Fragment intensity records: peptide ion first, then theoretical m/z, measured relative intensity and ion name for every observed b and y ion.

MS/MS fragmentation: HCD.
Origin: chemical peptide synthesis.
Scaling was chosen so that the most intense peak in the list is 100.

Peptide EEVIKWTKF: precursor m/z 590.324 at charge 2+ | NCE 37
Peak: 1050.60 / 1 y8; Peak: 1014.56 / 1 b8; Peak: 921.56 / 14 y7
Peak: 886.47 / 4 b7; Peak: 822.49 / 22 y6; Peak: 785.42 / 6 b6
Peak: 709.40 / 44 y5; Peak: 581.31 / 35 y4; Peak: 525.80 / 2 y8++
Peak: 507.78 / 8 b8++; Peak: 471.24 / 3 b4; Peak: 461.28 / 3 y7++
Peak: 411.75 / 4 y6++; Peak: 395.23 / 22 y3; Peak: 358.16 / 32 b3
Peak: 355.21 / 3 y5++; Peak: 294.18 / 37 y2; Peak: 259.09 / 100 b2
Peak: 166.09 / 26 y1

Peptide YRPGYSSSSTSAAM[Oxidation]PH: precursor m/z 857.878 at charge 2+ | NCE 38
Peak: 1462.63 / 6 b14; Peak: 1315.59 / 19 b13; Peak: 1244.55 / 8 b12
Peak: 1173.52 / 4 b11; Peak: 1086.49 / 3 b10; Peak: 985.44 / 3 b9
Peak: 898.41 / 3 b8; Peak: 811.37 / 3 b7; Peak: 724.34 / 2 b6
Peak: 658.30 / 2 b13++; Peak: 637.31 / 2 b5; Peak: 622.78 / 2 b12++
Peak: 587.26 / 3 b11++; Peak: 543.75 / 2 b10++; Peak: 493.22 / 1 b9++
Peak: 400.16 / 2 y3; Peak: 320.17 / 16 b2; Peak: 253.13 / 100 y2
Peak: 156.08 / 84 y1

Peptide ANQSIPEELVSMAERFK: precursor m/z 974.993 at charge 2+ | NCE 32
Peak: 1635.84 / 3 y14; Peak: 1548.81 / 3 y13; Peak: 1435.72 / 100 y12
Peak: 1338.67 / 2 y11; Peak: 1209.63 / 5 y10; Peak: 1081.55 / 6 b10
Peak: 1080.59 / 6 y9; Peak: 967.50 / 15 y8; Peak: 868.43 / 15 y7
Peak: 781.40 / 5 y6; Peak: 774.91 / 5 y13++; Peak: 718.37 / 26 y12++
Peak: 650.36 / 8 y5; Peak: 579.32 / 3 y4; Peak: 514.26 / 9 b5
Peak: 450.28 / 6 y3; Peak: 401.18 / 35 b4; Peak: 314.15 / 18 b3
Peak: 186.09 / 8 b2

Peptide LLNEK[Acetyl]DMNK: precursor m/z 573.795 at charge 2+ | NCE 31
Peak: 1033.50 / 20 y8; Peak: 920.41 / 100 y7; Peak: 806.37 / 22 y6
Peak: 677.33 / 25 y5; Peak: 517.25 / 4 y8++; Peak: 507.22 / 16 y4
Peak: 460.71 / 4 y7++; Peak: 392.20 / 12 y3; Peak: 341.22 / 5 b3
Peak: 261.16 / 9 y2; Peak: 227.18 / 23 b2; Peak: 147.11 / 5 y1

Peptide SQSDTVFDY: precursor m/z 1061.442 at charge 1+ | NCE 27
Peak: 880.37 / 16 b8; Peak: 846.35 / 4 y7; Peak: 765.34 / 24 b7
Peak: 644.29 / 7 y5; Peak: 618.27 / 96 b6; Peak: 543.24 / 7 y4
Peak: 519.20 / 100 b5; Peak: 444.18 / 31 y3; Peak: 418.16 / 80 b4
Peak: 303.13 / 26 b3; Peak: 297.11 / 14 y2; Peak: 216.10 / 89 b2
Peak: 182.08 / 7 y1

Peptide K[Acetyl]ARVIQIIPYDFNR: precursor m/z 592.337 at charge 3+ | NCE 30
Peak: 1037.54 / 1 y8; Peak: 964.63 / 10 b8; Peak: 924.46 / 3 y7
Peak: 851.55 / 43 b7; Peak: 811.37 / 100 y6; Peak: 738.46 / 34 b6
Peak: 714.32 / 8 y5; Peak: 610.40 / 6 b5; Peak: 551.26 / 5 y4
Peak: 497.32 / 1 b4; Peak: 462.73 / 2 y7++; Peak: 436.23 / 8 y3
Peak: 426.28 / 8 b7++; Peak: 406.19 / 19 y6++; Peak: 369.73 / 38 b6++
Peak: 305.71 / 1 b5++; Peak: 175.12 / 1 y1

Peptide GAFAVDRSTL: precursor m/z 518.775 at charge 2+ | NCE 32
Peak: 908.48 / 19 y8; Peak: 905.45 / 7 b9; Peak: 804.40 / 5 b8
Peak: 761.42 / 91 y7; Peak: 717.37 / 4 b7; Peak: 690.38 / 100 y6
Peak: 591.31 / 61 y5; Peak: 476.28 / 10 y4; Peak: 454.75 / 8 y8++
Peak: 446.24 / 3 b5; Peak: 381.21 / 1 y7++; Peak: 347.17 / 23 b4
Peak: 345.69 / 3 y6++; Peak: 320.18 / 2 y3; Peak: 276.13 / 52 b3
Peak: 233.15 / 4 y2; Peak: 132.10 / 7 y1; Peak: 129.07 / 6 b2

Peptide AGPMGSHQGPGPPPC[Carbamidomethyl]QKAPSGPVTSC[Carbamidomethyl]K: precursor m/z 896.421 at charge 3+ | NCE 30
Peak: 1166.05 / 8 y23++; Peak: 1131.58 / 12 y11; Peak: 1094.03 / 12 y21++
Peak: 1074.48 / 15 b12; Peak: 1003.49 / 46 y10; Peak: 977.43 / 38 b11
Peak: 961.47 / 27 y19++; Peak: 932.96 / 15 y18++; Peak: 932.45 / 100 y9
Peak: 884.43 / 8 y17++; Peak: 878.41 / 46 b18++; Peak: 855.92 / 31 y16++
Peak: 842.89 / 15 b17++; Peak: 835.40 / 8 y8; Peak: 823.35 / 19 b9
Peak: 807.39 / 27 y15++; Peak: 766.33 / 23 b8; Peak: 758.87 / 8 y14++
Peak: 748.37 / 12 y7; Peak: 691.34 / 12 y6; Peak: 638.27 / 15 b7
Peak: 586.27 / 8 b13++; Peak: 537.74 / 12 b12++; Peak: 495.22 / 15 y4
Peak: 489.22 / 12 b11++; Peak: 394.18 / 15 y3; Peak: 307.14 / 15 y2
Peak: 226.12 / 12 b3; Peak: 147.11 / 8 y1

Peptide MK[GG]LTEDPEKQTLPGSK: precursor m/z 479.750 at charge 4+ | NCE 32
Peak: 1186.58 / 2 b9; Peak: 1058.48 / 4 b8; Peak: 987.55 / 1 y9
Peak: 858.50 / 2 y8; Peak: 832.39 / 12 b6; Peak: 730.41 / 3 y7
Peak: 717.36 / 6 b5; Peak: 715.36 / 3 y13++; Peak: 708.35 / 11 b11++
Peak: 664.84 / 1 y12++; Peak: 657.82 / 7 b10++; Peak: 600.32 / 4 y11++
Peak: 588.32 / 5 b4; Peak: 542.80 / 16 y10++; Peak: 501.30 / 2 y5
Peak: 487.27 / 11 b3; Peak: 429.76 / 2 y8++; Peak: 416.70 / 2 b6++
Peak: 388.22 / 100 y4; Peak: 374.19 / 9 b2; Peak: 291.17 / 20 y3
Peak: 234.14 / 14 y2; Peak: 194.61 / 20 y4++; Peak: 147.11 / 11 y1

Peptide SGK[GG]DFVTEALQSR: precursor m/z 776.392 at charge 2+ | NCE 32
Peak: 1165.58 / 69 y10; Peak: 1050.56 / 51 y9; Peak: 978.45 / 4 b8
Peak: 903.49 / 75 y8; Peak: 804.42 / 100 y7; Peak: 748.36 / 9 b6
Peak: 704.36 / 15 y11++; Peak: 703.37 / 28 y6; Peak: 649.29 / 13 b5
Peak: 574.33 / 31 y5; Peak: 503.29 / 15 y4; Peak: 502.23 / 20 b4
Peak: 390.21 / 17 y3; Peak: 387.20 / 46 b3; Peak: 262.15 / 13 y2
Peak: 175.12 / 12 y1